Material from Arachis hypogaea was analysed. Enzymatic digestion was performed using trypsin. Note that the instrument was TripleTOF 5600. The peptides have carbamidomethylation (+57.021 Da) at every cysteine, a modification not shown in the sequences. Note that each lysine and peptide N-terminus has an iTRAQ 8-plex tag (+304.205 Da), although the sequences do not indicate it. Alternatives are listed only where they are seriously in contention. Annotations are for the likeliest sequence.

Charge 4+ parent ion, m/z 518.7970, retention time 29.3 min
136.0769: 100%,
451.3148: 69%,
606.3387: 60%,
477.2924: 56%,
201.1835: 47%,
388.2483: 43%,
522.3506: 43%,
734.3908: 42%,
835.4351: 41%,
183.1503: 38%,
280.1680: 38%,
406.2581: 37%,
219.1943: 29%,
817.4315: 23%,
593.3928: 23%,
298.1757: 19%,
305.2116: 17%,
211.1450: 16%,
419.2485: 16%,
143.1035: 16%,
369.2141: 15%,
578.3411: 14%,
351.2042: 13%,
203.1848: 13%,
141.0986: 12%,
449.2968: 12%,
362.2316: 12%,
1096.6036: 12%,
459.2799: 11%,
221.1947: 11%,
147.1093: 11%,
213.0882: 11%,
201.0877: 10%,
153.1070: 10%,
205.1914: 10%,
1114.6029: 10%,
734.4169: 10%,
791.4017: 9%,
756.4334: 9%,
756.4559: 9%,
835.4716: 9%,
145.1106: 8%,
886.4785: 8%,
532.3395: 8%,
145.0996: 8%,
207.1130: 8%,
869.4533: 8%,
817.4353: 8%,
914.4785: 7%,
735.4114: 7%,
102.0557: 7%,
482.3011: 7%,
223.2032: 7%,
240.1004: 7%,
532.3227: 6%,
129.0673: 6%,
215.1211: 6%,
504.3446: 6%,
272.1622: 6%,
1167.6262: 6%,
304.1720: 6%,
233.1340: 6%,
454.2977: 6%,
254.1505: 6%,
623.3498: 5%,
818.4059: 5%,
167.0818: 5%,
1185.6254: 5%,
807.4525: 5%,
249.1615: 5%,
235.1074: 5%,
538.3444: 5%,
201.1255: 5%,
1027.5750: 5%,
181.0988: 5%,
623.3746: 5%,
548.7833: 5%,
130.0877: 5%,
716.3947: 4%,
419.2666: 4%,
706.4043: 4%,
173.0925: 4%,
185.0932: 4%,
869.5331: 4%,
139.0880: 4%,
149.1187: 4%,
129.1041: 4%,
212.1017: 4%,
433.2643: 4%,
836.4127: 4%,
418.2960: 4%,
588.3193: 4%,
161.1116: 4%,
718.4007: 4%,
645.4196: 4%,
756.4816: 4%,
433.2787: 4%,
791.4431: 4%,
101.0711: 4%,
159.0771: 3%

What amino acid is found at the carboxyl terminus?
Lysine, i.e. K.

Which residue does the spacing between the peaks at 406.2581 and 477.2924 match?
The observed gap, 71.0343, agrees with the residue mass of alanine (A), 71.0371.

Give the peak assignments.
451.3148 y1 +K, 522.3506 y2 +A, 593.3928 y3 +A, 756.4559 y4 +Y, 869.5331 y5 +L, 406.2581 b1 +T, 477.2924 b2 +A, 606.3387 b3 +E, 734.3908 b4 +Q, 835.4351 b5 +T, 504.3446 y2-H2O, 459.2799 b2-H2O, 588.3193 b3-H2O, 716.3947 b4-H2O, 817.4353 b5-H2O, 818.4059 b5-NH3, 914.4785 b6-H2O, 1027.5750 b7-H2O, 1114.6029 b8-H2O, 1185.6254 b9-H2O, 449.2968 a2, 578.3411 a3, 159.0771 internal SA, 207.1130 internal YA-CO, 235.1074 internal YA, 298.1757 internal PLS, 101.0711 imm(Q), 102.0557 imm(E), 136.0769 imm(Y), 305.2116 tag ion

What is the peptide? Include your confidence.
TAEQTPLSALYAAK
Estimated confidence: confident